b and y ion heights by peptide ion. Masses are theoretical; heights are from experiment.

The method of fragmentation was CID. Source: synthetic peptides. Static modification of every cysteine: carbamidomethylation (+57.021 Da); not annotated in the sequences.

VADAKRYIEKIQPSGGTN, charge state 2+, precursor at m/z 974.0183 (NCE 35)
286.140	1	b3
291.130	1	y3
348.151	1	y4
357.177	1	b4
435.183	1	y5
451.241	2	y9(2+)
485.272	1	b5
523.785	1	b9(2+)
532.236	40	y6
572.304	1	y11(2+)
587.833	1	b10(2+)
641.373	4	b6
644.375	3	b11(2+)
653.836	1	y12(2+)
660.295	12	y7
708.404	6	b12(2+)
731.886	1	y13(2+)
756.930	6	b13(2+)
773.379	4	y8
795.934	2	y14(2+)
800.446	8	b14(2+)
804.436	4	b7
828.957	6	b15(2+)
831.452	34	y15(2+)
857.468	7	b16(2+)
888.966	3	y16(2+)
901.474	21	y9
907.992	23	b17(2+)
917.520	20	b8
924.484	2	y17(2+)
1030.516	10	y10
1046.563	28	b9
1143.600	2	y11
1174.658	25	b10
1287.742	57	b11
1306.664	5	y12
1415.801	100	b12
1462.765	3	y13
1512.853	1	b13
1590.860	1	y14
1599.885	1	b14
1656.907	1	b15
1661.897	1	y15
1776.924	1	y16

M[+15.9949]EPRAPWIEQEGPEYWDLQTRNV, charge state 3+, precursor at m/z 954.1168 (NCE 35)
301.142	1	b5(2+)
388.230	5	y3
423.227	1	y7(2+)
489.278	16	y4
499.250	3	b8(2+)
530.239	1	b4
563.771	6	b9(2+)
597.799	2	y9(2+)
601.276	14	b5
617.337	17	y5
627.800	5	b10(2+)
662.320	1	y10(2+)
692.322	24	b11(2+)
698.329	1	b6
710.846	16	y11(2+)
720.832	14	b12(2+)
730.421	17	y6
739.357	10	y12(2+)
803.878	4	y13(2+)
833.880	18	b14(2+)
845.448	26	y7
867.908	7	y14(2+)
884.408	12	b7
915.412	100	b15(2+)
932.429	14	y15(2+)
988.971	6	y16(2+)
997.492	18	b8
1008.451	38	b16(2+)
1031.527	23	y8
1065.965	25	b17(2+)
1082.011	1	y17(2+)
1122.507	33	b18(2+)
1126.535	10	b9
1130.537	18	y18(2+)
1166.056	2	y19(2+)
1186.536	47	b19(2+)
1194.590	12	y9
1237.060	25	b20(2+)
1254.594	5	b10
1292.633	3	y21(2+)
1315.111	31	b21(2+)
1323.633	4	y10
1357.154	1	y22(2+)
1372.132	7	b22(2+)
1383.636	14	b11
1420.686	10	y11
1440.658	9	b12
1477.707	11	y12
1606.750	3	y13
1666.753	1	b14
1734.808	1	y14
1829.816	1	b15
1863.851	1	y15
1976.935	1	y16

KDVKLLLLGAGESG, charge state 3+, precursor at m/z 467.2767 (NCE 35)
163.071	12	y2
172.102	1	b3(2+)
236.150	1	b4(2+)
244.129	1	b2
292.114	1	y3
343.198	3	b3
349.135	4	y4
349.234	4	b6(2+)
405.776	9	b7(2+)
420.173	1	y5
462.318	1	b8(2+)
471.293	1	b4
477.194	2	y6
490.829	1	b9(2+)
526.347	9	b10(2+)
529.316	1	y11(2+)
554.858	4	b11(2+)
578.850	1	y12(2+)
584.377	1	b5
590.278	1	y7
619.379	100	b12(2+)
636.364	1	y13(2+)
662.895	71	b13(2+)
697.461	3	b6
703.362	1	y8
810.545	1	b7
816.446	1	y9
923.629	1	b8
929.530	1	y10
980.650	1	b9
1108.709	1	b11

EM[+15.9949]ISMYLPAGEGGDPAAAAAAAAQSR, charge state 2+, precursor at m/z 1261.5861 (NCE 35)
390.169	3	b3
390.210	3	y3
461.247	2	y4
477.201	3	b4
532.284	4	y5
585.797	1	y13(2+)
603.321	3	y6
608.242	2	b5
614.307	1	y14(2+)
642.818	1	y15(2+)
674.358	7	y7
707.339	3	y16(2+)
735.850	3	y17(2+)
745.395	6	y8
771.305	5	b6
771.369	5	y18(2+)
816.432	8	y9
819.895	5	y19(2+)
876.437	3	y20(2+)
884.389	12	b7
887.469	5	y10
957.969	3	y21(2+)
958.506	2	y11
981.442	1	b8
1052.479	3	b9
1055.559	27	y12
1067.005	3	y23(2+)
1109.501	2	b10
1170.586	3	y13
1227.608	7	y14
1238.543	11	b11
1284.629	14	y15
1295.565	1	b12
1413.672	3	y16
1467.613	7	b14
1470.693	12	y17
1541.730	2	y18
1635.703	3	b16
1638.783	100	y19
1706.740	4	b17
1751.867	11	y20
1777.777	2	b18
1848.814	2	b19
1914.930	3	y21
1919.851	1	b20
1990.889	3	b21

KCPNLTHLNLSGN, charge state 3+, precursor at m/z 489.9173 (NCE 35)
145.070	1	b2(2+)
190.082	10	y2
250.618	1	b4(2+)
277.114	8	y3
289.133	1	b2
307.160	1	b5(2+)
357.684	1	b6(2+)
377.696	1	y7(2+)
386.186	1	b3
390.198	3	y4
426.213	2	b7(2+)
428.220	1	y8(2+)
482.755	1	b8(2+)
484.762	1	y9(2+)
500.229	1	b4
504.241	1	y5
539.777	10	b9(2+)
541.783	1	y10(2+)
590.309	1	y11(2+)
596.319	41	b10(2+)
613.313	1	b5
617.325	1	y6
639.835	67	b11(2+)
668.346	100	b12(2+)
670.325	4	y12(2+)
714.360	1	b6
754.384	1	y7
851.419	1	b7
855.432	1	y8
964.503	1	b8
968.516	1	y9
1078.546	1	b9
1179.612	1	y11
1191.630	1	b10

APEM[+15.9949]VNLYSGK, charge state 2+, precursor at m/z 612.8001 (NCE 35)
204.134	3	y2
284.160	1	y5(2+)
291.166	12	y3
298.140	3	b3
341.182	1	y6(2+)
445.175	4	b4
454.230	16	y4
464.234	1	y8(2+)
528.755	3	y9(2+)
544.244	7	b5
567.314	8	y5
577.282	100	y10(2+)
658.286	3	b6
681.357	21	y6
771.371	4	b7
780.425	15	y7
927.460	12	y8
934.434	5	b8
1021.466	2	b9
1056.503	15	y9
1078.487	1	b10
1153.556	1	y10

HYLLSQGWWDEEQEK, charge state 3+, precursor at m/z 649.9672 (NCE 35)
202.611	1	y3(2+)
264.152	1	b4(2+)
267.132	2	y4(2+)
276.155	8	y2
301.130	6	b2
331.653	1	y5(2+)
389.167	7	y6(2+)
400.208	14	b7(2+)
404.214	13	y3
414.214	11	b3
482.206	53	y7(2+)
493.248	35	b8(2+)
527.298	37	b4
533.257	27	y4
575.246	58	y8(2+)
586.288	75	b9(2+)
603.757	41	y9(2+)
614.330	28	b5
643.801	11	b10(2+)
662.299	19	y5
667.786	5	y10(2+)
708.323	34	b11(2+)
711.302	7	y11(2+)
742.388	27	b6
772.844	12	b12(2+)
777.326	83	y6
799.410	54	b7
824.386	6	y13(2+)
836.873	29	b13(2+)
901.394	50	b14(2+)
963.405	100	y7
985.489	51	b8
1149.485	3	y8
1171.568	3	b9
1206.506	5	y9
1286.595	2	b10
1415.638	1	b11